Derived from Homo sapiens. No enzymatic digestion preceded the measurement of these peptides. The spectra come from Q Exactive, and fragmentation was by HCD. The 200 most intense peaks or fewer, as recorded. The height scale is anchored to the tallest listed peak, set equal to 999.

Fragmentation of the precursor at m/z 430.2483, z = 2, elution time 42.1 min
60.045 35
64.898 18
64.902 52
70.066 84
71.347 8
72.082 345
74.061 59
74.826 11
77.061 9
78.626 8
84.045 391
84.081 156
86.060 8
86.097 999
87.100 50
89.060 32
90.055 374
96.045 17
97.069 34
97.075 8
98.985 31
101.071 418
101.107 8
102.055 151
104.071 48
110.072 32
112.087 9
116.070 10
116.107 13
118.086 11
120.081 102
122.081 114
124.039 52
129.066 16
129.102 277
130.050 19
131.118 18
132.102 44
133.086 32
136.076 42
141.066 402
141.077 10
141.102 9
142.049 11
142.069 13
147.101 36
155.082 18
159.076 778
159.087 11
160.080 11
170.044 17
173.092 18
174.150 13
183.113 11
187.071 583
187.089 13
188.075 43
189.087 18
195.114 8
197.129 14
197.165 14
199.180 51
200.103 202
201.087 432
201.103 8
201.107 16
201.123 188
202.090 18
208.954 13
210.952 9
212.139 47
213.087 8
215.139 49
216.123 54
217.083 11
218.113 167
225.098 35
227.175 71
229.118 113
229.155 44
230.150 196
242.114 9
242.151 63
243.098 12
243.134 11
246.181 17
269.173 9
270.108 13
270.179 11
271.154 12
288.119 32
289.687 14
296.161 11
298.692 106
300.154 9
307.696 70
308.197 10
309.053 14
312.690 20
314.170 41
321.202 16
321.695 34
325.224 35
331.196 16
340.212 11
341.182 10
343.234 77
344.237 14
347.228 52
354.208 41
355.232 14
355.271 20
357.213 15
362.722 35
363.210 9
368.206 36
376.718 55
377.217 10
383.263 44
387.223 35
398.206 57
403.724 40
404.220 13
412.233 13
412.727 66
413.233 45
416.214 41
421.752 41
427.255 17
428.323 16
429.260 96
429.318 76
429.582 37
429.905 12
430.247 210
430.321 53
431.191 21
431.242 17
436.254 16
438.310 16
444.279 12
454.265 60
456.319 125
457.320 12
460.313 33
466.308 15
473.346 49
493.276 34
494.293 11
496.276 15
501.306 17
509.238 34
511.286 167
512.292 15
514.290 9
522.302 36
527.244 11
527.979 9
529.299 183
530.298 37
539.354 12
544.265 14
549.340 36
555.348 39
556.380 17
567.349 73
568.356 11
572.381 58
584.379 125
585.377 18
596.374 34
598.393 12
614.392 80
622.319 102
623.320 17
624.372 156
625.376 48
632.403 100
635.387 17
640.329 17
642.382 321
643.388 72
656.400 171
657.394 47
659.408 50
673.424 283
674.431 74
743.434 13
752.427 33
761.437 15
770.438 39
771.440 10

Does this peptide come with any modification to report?
No, none.

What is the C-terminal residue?
Alanine (A)

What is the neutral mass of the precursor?
Mass (neutral) 858.482 Da, computed as (m/z − 1.00728) × 2.

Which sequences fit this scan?
GETKLLQA, 99%

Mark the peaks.
ion	m/z
y1	90.055
y2	218.113
y3	331.196
y4	444.279
y5	572.381
y6	673.424
b2	187.071
b3	288.119
b4	416.214
b5	529.299
b6	642.382
b6 2+	321.695
b7	770.438
y2-H2O	200.103
y2-NH3	201.087
y3-NH3	314.170
y4-NH3	427.255
y5-NH3	555.348
y6-NH3	656.400
b3-H2O	270.108
b4-H2O	398.206
b5-H2O	511.286
b6-H2O	624.372
b6-H2O 2+	312.690
b7-H2O	752.427
b7-H2O 2+	376.718
a2	159.076
a5	501.306
prec 2+	430.247
LL-CO internal	199.180
TK-H2O internal	212.139
LL internal	227.175
TK internal	230.150
LQ internal	242.151
TKL-H2O internal	325.224
TKL internal	343.234
LLQ internal	355.232
KLL internal	355.271
TKLL internal	456.319
immonium T	74.061
immonium E-H2O	84.045
immonium K-NH3	84.081
immonium L/I	86.097
immonium Q	101.071
immonium K	101.107
immonium E	102.055
immonium L/I isotope	87.100
a2 isotope	160.080
b2 isotope	188.075
y2-H2O isotope	201.107
TKL internal isotope	344.237
b7-H2O 2+ isotope	377.217
TKLL internal isotope	457.320
b5-H2O isotope	512.292
b5 isotope	530.298
b6-H2O isotope	625.376
b6 isotope	643.388
y6 isotope	674.431
b7 isotope	771.440

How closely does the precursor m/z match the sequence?
The expected m/z is 430.2478, making the error +1.1 ppm.

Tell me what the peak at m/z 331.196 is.
The ion at m/z 331.196 is y3, corresponding to the last 3 residues (LQA), charge 1+.

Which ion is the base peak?
Assignment for m/z 86.097: immonium L/I, i.e. the immonium ion of leucine or isoleucine.

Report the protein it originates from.
MHC class II transactivator (CIITA, P33076), residues 903 to 910.